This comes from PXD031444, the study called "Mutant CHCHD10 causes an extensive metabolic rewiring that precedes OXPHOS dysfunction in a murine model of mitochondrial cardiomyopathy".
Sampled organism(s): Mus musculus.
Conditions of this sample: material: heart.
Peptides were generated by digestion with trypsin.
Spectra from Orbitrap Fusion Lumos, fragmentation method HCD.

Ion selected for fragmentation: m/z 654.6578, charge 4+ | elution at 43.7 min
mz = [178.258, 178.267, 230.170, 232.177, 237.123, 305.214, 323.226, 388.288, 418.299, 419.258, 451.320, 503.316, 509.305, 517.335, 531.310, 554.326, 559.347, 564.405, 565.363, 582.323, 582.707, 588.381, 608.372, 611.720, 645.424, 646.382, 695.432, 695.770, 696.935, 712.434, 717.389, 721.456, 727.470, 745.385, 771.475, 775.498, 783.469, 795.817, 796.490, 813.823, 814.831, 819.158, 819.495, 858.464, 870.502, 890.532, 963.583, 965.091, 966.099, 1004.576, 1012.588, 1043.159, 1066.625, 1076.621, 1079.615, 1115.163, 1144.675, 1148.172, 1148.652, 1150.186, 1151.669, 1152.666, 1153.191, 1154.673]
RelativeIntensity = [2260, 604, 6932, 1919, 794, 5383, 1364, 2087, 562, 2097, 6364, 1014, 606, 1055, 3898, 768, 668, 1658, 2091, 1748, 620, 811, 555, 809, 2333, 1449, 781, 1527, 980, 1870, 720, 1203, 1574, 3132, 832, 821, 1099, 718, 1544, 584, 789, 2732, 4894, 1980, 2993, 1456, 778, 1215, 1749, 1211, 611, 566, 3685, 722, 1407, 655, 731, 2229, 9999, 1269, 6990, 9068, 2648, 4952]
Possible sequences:
  [TMTpro]-PEPGK[TMTpro]K[TMTpro]PVSAFNK[TMTpro] | confident, 99%
Mods: a TMTpro tag on the N-terminus, a TMTpro tag on K5, a TMTpro tag on K6 and a TMTpro tag on K13
Formula: C96[13C]28H203N21[15N]8O30
Mass error: +2.6 ppm
Matched intensity: 26%
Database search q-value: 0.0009
Organism: Mus musculus
Observed mass: 2614.602 Da
Identified fragments:
ion	m/z
intact tag	305.21
y1	451.32
a2	503.32
b6^3	517.34
b2	531.31
b5^2	559.35
y2	565.36
b8^3	582.71
b9^3	611.72
y11^3	695.77
y3	712.43
b6^2	775.50
y4	783.47
y5	870.50
y11^2	1043.16
y7	1066.63